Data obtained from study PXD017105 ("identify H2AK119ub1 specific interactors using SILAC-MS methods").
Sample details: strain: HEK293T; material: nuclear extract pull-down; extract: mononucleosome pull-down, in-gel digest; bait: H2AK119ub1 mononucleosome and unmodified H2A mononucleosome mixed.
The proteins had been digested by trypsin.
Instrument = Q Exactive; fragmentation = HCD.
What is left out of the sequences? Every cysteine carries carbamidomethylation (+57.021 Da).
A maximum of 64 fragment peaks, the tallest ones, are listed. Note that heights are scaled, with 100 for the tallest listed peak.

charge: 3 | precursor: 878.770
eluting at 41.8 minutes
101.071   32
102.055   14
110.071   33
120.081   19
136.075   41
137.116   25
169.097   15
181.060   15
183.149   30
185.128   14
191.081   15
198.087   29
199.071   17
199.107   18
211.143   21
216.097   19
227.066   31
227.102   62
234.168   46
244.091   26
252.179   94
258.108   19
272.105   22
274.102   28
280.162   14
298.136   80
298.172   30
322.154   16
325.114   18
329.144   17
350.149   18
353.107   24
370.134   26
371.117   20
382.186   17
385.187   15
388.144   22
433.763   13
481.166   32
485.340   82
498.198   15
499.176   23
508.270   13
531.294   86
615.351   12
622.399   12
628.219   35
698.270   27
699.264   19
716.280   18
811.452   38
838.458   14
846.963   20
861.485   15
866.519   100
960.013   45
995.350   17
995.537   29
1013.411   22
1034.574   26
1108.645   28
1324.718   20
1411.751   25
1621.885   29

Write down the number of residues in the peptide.
24 amino acid residues.

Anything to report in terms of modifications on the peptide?
Yes, the peptide has a heavy SILAC label on K22 and a heavy SILAC label on K24.

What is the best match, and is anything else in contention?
{"QDGSQEAPEAPLSSELEPFHPK[Label:13C(6)15N(2)]PK[Label:13C(6)15N(2)]": 0.99}

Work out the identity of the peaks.
252.18: y2, 485.34: y4, 622.40: y5, 866.52: y7, 433.76: y7++, 1108.65: y9, 1324.72: y11, 1411.75: y12, 1621.89: y14, 811.45: y14++, 846.96: y15++, 960.01: y17++, 995.54: y18++, 244.09: b2, 388.14: b4, 716.28: b7, 1013.41: b10, 137.12: y1-H2O, 234.17: y2-H2O, 838.46: y15-NH3++, 227.07: b2-NH3, 370.13: b4-H2O, 371.12: b4-NH3, 498.20: b5-H2O, 499.18: b5-NH3, 628.22: b6-NH3, 698.27: b7-H2O, 101.07: a1, 216.10: a2, 169.10: AP internal, 183.15: PL-CO internal, 199.11: PE-CO internal, 211.14: PL internal, 227.10: PE internal, 258.11: QE internal, 280.16: PLS-H2O internal, 298.14: EAP internal, 298.17: PLS internal, 329.14: QEA internal, 382.19: PFH internal, 615.35: PFHPK[Label:13C(6)15N(2)] internal, 102.06: immonium E, 110.07: immonium H, 120.08: immonium F